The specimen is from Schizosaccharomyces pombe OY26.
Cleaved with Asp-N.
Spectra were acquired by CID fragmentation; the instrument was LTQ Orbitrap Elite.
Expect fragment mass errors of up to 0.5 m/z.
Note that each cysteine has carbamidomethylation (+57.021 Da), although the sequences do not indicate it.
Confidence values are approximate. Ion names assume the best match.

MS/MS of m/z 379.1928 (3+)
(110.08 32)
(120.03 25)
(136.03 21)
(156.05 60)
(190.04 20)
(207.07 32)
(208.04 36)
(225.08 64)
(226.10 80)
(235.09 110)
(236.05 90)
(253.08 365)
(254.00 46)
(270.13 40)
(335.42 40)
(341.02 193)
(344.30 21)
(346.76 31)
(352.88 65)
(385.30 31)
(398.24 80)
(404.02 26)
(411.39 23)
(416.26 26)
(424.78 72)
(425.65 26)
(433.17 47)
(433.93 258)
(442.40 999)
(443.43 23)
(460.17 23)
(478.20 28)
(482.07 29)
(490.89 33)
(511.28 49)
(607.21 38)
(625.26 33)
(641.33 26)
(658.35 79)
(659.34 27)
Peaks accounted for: 156.05 = y1, 270.13 = y2, 398.24 = y3, 511.28 = y4, 658.35 = y5, 442.40 = y7^2, 341.02 = y8^3, 253.08 = b2, 478.20 = b4, 625.26 = b5, 433.93 = b7^2, 490.89 = b8^2, 235.09 = b2-H2O, 460.17 = b4-H2O, 607.21 = b5-H2O, 225.08 = a2, 110.08 = imm. H, 120.03 = imm. F, 659.34 = y5 M+1
Putative IDs:
- DHPQFIKNH [0.99]
Matched intensity: 76%
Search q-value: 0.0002
Protein match: Sulfite reductase [NADPH] subunit beta (sir1, Q1K9C2)
Protein positions: 1222-1230
Species: Schizosaccharomyces pombe
Order not shown by the fragments: P3-Q4